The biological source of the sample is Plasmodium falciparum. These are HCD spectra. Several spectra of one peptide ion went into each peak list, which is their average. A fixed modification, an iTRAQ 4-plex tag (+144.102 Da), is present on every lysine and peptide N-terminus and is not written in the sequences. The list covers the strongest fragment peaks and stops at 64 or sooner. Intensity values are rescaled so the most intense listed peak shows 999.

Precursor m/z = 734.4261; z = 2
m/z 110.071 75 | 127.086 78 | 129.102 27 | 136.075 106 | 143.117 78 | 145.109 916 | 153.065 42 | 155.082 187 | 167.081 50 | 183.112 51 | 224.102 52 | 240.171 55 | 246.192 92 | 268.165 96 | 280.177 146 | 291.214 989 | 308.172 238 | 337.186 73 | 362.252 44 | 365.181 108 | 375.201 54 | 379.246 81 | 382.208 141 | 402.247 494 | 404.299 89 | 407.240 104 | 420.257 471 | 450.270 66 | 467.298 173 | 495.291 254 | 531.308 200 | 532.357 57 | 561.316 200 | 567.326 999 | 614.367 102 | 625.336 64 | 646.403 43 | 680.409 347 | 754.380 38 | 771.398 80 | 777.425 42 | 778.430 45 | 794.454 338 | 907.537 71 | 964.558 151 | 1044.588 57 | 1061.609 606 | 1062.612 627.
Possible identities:
* YVPGINLFEK | very strong, 99%
PTMs: only the fixed ones
Backbone bonds with an ion: 9 of 9
Residues whose order the peaks leave open: none
Matched peaks:
- 291.214: y1
- 420.257: y2
- 567.326: y3
- 680.409: y4
- 794.454: y5
- 907.537: y6
- 964.558: y7
- 1061.609: y8
- 531.308: y8++
- 308.172: b1
- 407.240: b2
- 561.316: b4
- 402.247: y2-H2O
- 777.425: y5-NH3
- 1044.588: y8-NH3
- 280.177: a1
- 379.246: a2
- 127.086: int PG-CO
- 155.082: int PG
- 268.165: int PGI
- 375.201: int NLF
- 382.208: int PGIN
- 495.291: int PGINL
- 136.075: imm. Y
- 145.109: whole tag
- 1062.612: y8 isotope